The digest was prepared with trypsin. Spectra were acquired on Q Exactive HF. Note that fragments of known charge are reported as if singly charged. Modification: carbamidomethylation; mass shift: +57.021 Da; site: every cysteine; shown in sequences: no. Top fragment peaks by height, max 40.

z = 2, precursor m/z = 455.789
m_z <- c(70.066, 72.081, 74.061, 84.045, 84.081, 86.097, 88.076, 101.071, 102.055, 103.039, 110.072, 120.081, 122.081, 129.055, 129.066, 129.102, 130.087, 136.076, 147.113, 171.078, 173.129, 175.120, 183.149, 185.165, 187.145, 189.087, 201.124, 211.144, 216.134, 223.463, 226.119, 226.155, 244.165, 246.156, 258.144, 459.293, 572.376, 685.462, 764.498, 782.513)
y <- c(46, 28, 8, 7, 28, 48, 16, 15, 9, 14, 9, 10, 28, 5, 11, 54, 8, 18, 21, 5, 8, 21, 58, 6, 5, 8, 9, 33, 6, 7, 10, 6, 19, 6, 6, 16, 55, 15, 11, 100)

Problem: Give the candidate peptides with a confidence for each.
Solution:
  GAPIISKPK | high

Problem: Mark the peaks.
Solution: 70.066 imm(P), 84.081 imm(K-NH3), 86.097 imm(L/I), 101.071 a2, 129.066 b2, 129.102 y1-H2O, 130.087 y1-NH3, 147.113 y1, 173.129 int(IS-CO), 183.149 int(PI-CO), 201.124 int(IS), 211.144 int(PI), 216.134 int(SK), 226.119 b3, 226.155 y2-H2O, 244.165 y2, 459.293 y4, 572.376 y5, 685.462 y6, 764.498 y7-H2O, 782.513 y7

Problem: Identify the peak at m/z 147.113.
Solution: m/z 147.113 is y1: the last residue (K), charge 1+.

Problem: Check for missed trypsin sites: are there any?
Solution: No.